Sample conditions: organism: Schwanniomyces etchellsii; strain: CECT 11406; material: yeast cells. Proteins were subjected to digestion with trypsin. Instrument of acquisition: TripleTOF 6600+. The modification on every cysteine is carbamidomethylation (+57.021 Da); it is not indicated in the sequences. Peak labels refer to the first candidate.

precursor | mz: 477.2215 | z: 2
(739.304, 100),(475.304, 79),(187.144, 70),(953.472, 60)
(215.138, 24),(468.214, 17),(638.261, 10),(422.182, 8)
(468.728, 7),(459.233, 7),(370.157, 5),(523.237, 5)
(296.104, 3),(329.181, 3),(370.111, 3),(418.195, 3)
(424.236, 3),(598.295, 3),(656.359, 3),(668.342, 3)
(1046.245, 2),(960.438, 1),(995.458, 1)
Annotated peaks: a2 (187.144); b2 (215.138); y6 2+ (370.157); y3 (422.182); parent-H2O 2+ (468.214); y4 (523.237); y5 (638.261); y6 (739.304)
ID: TLTDTSCR
Probability correct: 99%
Alternatives: -
PTMs: only the fixed ones
Elemental formula: C36H64N12O16S
Calculated monoisotopic mass: 952.4284 Da
Backbone bonds with an ion: 4 of 7
Neutral mass: 952.428 Da
Order not fixed by the main ion series: T1-L2, S6-R8